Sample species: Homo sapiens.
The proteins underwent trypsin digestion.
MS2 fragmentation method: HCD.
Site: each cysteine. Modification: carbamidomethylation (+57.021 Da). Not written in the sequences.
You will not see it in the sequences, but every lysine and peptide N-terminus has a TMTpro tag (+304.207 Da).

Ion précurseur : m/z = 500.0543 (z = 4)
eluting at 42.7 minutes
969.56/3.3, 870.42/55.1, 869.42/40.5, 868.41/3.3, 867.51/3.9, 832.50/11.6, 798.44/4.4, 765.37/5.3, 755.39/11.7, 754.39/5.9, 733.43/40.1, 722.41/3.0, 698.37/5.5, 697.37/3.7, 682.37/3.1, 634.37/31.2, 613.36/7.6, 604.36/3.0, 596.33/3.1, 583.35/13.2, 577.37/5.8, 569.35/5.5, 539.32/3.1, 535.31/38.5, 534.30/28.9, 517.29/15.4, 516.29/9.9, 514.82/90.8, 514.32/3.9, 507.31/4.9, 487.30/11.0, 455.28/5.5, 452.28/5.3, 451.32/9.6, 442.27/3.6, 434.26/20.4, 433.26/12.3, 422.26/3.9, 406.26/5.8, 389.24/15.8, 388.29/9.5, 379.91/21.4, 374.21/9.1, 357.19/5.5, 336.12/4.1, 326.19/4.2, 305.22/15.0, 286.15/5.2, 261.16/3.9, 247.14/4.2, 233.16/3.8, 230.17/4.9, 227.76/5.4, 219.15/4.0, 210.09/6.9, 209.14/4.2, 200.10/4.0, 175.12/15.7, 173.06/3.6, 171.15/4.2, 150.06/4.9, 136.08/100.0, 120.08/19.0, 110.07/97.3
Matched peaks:
175.12  y1
374.21  y3
487.30  y4
634.37  y5
733.43  y6
832.50  y7
969.56  y8
452.28  b1
539.32  b2
596.33  b3
514.82  b4++
583.35  b5++
389.24  b5+++
422.26  b6+++
455.28  b7+++
286.15  y2-NH3
357.19  y3-NH3
200.10  int AQ
219.15  int VF-CO
233.16  int FI-CO
247.14  int VF
261.16  int FI
577.37  int SGK
110.07  H immonium
120.08  F immonium
305.22  intact tag
Hits:
* FSGKHVVFIAQR 99%
Elemental formula: C81[13C]14H151N21[15N]4O21
Theoretical neutral mass: 1996.1867 Da
Cleavages seen: 10 of 11
Protein match: Small ribosomal subunit protein eS7 (RPS7, P62081)
Organism: Homo sapiens
Neutral mass: 1996.188 Da